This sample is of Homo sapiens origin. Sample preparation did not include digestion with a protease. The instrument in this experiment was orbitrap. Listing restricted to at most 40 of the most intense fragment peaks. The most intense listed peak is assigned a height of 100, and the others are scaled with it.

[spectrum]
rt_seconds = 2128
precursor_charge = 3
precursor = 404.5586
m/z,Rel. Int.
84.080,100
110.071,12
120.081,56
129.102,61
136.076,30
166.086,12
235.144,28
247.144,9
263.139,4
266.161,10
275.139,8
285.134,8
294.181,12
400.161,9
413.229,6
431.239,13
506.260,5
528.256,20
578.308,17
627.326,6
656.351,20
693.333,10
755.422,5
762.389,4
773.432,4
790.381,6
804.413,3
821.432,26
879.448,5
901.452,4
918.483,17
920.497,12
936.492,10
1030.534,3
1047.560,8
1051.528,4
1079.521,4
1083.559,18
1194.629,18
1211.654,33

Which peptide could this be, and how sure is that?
{"KYVKDFHKF": "99%"}

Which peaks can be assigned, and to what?
84.080 = K-NH3 immonium, 110.071 = H immonium, 120.081 = F immonium, 136.076 = Y immonium, 166.086 = y1, 275.139 = b2-NH3, 294.181 = y2, 400.161 = int(DFH), 413.229 = y3-H2O, 431.239 = y3, 506.260 = int(YVKD), 528.256 = int(KDFH), 578.308 = y4, 693.333 = y5, 821.432 = y6, 901.452 = b7-NH3, 918.483 = b7, 920.497 = y7, 1083.559 = y8, 1211.654 = precursor

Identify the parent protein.
Zinc finger protein 724 (ZNF724, A8MTY0), residues 149 to 157.

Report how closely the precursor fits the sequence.
Theoretical m/z 404.5572; mass error +3.4 ppm.

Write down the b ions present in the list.
b7.